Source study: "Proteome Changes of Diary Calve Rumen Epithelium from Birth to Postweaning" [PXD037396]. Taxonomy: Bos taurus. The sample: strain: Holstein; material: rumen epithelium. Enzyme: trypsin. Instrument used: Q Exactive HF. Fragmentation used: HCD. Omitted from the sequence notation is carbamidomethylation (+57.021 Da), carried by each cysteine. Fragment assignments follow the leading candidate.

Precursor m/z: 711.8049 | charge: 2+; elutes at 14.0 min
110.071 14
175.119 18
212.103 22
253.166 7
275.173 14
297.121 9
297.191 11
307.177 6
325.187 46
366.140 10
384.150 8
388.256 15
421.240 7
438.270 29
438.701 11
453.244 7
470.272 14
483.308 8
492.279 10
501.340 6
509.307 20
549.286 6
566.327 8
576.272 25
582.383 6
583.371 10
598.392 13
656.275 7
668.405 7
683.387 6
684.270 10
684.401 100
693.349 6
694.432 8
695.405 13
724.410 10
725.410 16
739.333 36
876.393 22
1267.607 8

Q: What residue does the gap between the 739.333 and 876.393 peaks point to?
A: Subtraction gives 137.060, which matches the residue mass of histidine (H) (137.059).

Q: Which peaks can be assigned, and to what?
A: y_6 at 739.33 | y_5 at 576.27 | y_7 at 876.39 | y_1 at 175.12 | Imm-H at 110.07 | y_7²⁺ at 438.70 | b_6 at 684.27 | b_4-H2O at 366.14 | b_3 at 297.12 | b_4 at 384.15 | a_6 at 656.28

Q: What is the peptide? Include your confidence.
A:
- [-17.0265]-QGQSYHYGQTDR (confidence 99%)

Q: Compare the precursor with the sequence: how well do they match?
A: Against the calculated m/z of 711.8053, the error is -0.5 ppm.

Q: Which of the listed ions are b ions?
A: b3, b4 and b6.